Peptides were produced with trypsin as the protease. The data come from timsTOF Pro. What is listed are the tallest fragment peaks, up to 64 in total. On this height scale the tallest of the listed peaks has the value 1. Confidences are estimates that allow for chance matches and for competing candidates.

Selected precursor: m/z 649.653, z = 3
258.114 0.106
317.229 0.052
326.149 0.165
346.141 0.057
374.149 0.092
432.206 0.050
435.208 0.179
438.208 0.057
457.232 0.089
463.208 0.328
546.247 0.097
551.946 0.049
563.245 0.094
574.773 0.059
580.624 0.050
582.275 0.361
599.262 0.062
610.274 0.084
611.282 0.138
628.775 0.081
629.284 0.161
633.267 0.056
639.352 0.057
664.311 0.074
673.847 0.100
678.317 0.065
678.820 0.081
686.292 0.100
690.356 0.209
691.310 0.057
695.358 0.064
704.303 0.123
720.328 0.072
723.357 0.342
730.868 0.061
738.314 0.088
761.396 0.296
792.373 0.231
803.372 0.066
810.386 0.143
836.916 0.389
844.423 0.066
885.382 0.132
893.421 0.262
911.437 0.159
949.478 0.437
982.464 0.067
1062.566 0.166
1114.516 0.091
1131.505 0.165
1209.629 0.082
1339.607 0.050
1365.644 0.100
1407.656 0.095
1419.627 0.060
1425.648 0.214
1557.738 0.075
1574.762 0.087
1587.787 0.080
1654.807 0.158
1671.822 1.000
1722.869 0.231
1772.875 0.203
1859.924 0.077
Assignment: SSTPNNHFLSTAC(cam)NVAVK
ID confidence: 0.99
PTMs: carbamidomethylation on C13
Matched intensity: 41%
Cleavages seen: 11 of 17
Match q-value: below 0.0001
Protein: Vitellogenin 3, phosvitinless (vtg3, A0A8D0AVN1)
Location: 597-614
Ion assignments:
int C(cam)NV	374.149
int PNNHF	610.274
y12 2+	673.847
y6	690.356
int PNNHFL	723.357
y13 2+	730.868
b7	738.314
y7	761.396
y8-H2O	844.423
b8	885.382
y9	949.478
y10	1062.566
y11	1209.629
y14-NH3	1557.738
y14	1574.762
y15-NH3	1654.807
y15	1671.822
y16	1772.875
y17	1859.924